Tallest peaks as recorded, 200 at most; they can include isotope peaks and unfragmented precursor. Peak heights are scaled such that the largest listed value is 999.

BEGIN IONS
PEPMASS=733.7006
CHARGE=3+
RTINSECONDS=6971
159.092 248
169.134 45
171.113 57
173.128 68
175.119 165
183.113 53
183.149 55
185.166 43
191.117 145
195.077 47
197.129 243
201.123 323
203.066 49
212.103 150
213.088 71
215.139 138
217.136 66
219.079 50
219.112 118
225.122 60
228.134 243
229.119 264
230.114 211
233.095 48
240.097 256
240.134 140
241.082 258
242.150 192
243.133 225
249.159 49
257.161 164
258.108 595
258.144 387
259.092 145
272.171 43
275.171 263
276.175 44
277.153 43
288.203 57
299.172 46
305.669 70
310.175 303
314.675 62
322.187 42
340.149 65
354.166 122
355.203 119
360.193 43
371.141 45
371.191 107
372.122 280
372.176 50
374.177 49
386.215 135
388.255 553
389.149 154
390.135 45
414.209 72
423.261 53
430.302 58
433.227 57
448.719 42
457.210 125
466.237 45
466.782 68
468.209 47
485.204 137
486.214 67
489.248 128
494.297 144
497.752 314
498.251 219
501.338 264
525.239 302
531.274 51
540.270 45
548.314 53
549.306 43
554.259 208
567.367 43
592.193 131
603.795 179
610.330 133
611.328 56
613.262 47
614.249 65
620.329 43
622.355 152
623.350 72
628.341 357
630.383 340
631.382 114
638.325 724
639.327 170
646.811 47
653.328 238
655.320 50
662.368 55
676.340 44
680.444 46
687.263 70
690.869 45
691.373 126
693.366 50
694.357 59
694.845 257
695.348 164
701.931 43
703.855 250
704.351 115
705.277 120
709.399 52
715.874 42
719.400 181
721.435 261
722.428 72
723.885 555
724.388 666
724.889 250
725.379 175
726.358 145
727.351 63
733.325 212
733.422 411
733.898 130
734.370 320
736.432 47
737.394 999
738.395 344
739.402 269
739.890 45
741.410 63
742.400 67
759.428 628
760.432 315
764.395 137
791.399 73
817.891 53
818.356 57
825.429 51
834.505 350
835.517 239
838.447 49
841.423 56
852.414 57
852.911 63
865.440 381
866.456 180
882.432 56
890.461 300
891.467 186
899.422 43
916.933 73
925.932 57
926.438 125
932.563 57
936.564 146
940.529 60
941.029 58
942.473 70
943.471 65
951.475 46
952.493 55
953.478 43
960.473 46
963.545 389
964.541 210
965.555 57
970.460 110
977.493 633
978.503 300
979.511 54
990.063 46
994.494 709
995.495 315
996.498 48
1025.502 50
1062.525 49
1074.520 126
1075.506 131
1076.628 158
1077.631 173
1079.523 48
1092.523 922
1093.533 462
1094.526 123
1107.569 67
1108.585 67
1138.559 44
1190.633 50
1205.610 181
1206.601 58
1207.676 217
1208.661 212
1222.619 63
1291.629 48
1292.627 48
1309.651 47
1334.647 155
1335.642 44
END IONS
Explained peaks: 275.17 (y(2) +QK); 388.26 (y(3) +L); 501.34 (y(4) +I); 630.38 (y(5) +E); 759.43 (y(6) +E); 890.46 (y(7) +M); 977.49 (y(8) +S); 489.25 (y(8)++); 1092.52 (y(9) +D); 1205.61 (y(10) +L); 1334.65 (y(11) +E); 676.34 (y(17)+++); 525.24 (b(5)); 638.33 (b(6) +L); 737.39 (b(7) +V); 865.44 (b(8) +Q); 433.23 (b(8)++); 994.49 (b(9) +E); 497.75 (b(9)++); 1107.57 (b(10) +L); 1222.62 (b(11) +D); 1309.65 (b(12) +S); 655.32 (b(12)++); 257.16 (y(2)-H2O); 258.14 (y(2)-NH3); 741.41 (y(6)-H2O); 742.40 (y(6)-NH3); 960.47 (y(8)-NH3); 1074.52 (y(9)-H2O); 1075.51 (y(9)-NH3); 360.19 (b(7)-H2O++); 1291.63 (b(12)-H2O); 646.81 (b(12)-NH3++); 610.33 (a(6)); 709.40 (a(7)); 354.17 (int(EEI-H2O)); 371.19 (int(QEL)); 372.12 (int(MEE-H2O)); 372.18 (int(EEI)); 390.14 (int(MEE)); 466.24 (int(SHQL)); 276.18 (y(2) M+1); 498.25 (b(9)++ M+1); 611.33 (a(6) M+1); 631.38 (y(5) M+1); 639.33 (b(6) M+1); 738.40 (b(7) M+1); 739.40 (b(7) M+2); 760.43 (y(6) M+1); 891.47 (y(7) M+1); 978.50 (y(8) M+1); 979.51 (y(8) M+2); 995.50 (b(9) M+1); 996.50 (b(9) M+2); 1093.53 (y(9) M+1); 1292.63 (b(12)-H2O M+1); 1335.64 (y(11) M+1)
Best candidate: ATSHQLVQELDSMEEILQK (0.99)
Formula: C93H155N25O34S | Error: -4.1 ppm | Backbone bonds with an ion: 14 of 18 | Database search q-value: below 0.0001 | Neutral mass: 2198.080 Da
Another precursor seems to contribute: QEMLEIVQAIYK, 2+, precursor 732.89. Ions: 258.11 (b(2)); 310.18 (y(2)); 389.15 (b(3)); 423.26 (y(3)); 494.30 (y(4)); 622.36 (y(5)); 834.51 (y(7)); 963.55 (y(8)); 1076.63 (y(9)); 1207.68 (y(10))

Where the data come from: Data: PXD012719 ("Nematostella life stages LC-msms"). Biological source: Nematostella vectensis. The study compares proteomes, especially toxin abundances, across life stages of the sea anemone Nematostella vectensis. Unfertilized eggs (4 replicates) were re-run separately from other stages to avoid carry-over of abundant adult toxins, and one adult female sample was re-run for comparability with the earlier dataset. The protease here was trypsin. Instrument: Q Exactive, HCD.